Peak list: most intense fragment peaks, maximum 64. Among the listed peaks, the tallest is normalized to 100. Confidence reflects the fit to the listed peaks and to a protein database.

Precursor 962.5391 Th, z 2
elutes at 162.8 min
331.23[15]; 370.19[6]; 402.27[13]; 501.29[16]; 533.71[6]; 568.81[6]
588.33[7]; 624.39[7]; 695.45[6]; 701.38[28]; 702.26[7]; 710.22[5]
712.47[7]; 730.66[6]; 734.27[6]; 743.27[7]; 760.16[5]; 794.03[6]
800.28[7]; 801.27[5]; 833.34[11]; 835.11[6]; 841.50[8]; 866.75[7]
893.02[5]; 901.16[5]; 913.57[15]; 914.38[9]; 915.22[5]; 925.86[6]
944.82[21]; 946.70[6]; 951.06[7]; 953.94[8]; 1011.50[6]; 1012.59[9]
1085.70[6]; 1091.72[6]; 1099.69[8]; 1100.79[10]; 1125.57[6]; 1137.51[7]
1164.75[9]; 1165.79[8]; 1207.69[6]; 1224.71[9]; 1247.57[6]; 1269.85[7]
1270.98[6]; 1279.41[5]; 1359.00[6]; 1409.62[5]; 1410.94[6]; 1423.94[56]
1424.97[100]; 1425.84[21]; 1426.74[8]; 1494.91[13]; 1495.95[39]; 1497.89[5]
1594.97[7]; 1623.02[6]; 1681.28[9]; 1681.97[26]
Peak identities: 1423.94 (y14), 701.38 (y7), 501.29 (b5), 913.57 (y9), 331.23 (b3), 1494.91 (y15), 402.27 (y4), 833.34 (y17++), 1012.59 (y10), 914.38 (y9 iso1), 1099.69 (y11), 702.26 (y7 iso1), 695.45 (b7-NH3), 1011.50 (b10)
First choice: MQAVAPNLSVLVGELVGAR
Confidence: high
Other possibilities: none
Modifications: none | Precursor mass error: +1.3 ppm | Explained intensity: 30% | Bonds covered: 9 of 18 | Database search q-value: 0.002 | Protein: Nucleolar protein 58 (PAPYR_4660, A0ABQ8URK7) | Precursor neutral mass: 1923.064 Da | Stretches of unproven order: M1-Q2, P6-L8, L11-V12, G13-L15, V16-R19

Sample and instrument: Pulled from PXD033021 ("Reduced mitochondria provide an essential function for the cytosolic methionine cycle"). The sample under study is from Paratrimastix pyriformis. Conditions of this sample: material: cells; tmt channels: differential centrifugation subcellular fractions (LOPIT). Digest: trypsin. Setup: Orbitrap Fusion, CID. MS2 resolution: low (0.5 m/z tolerance).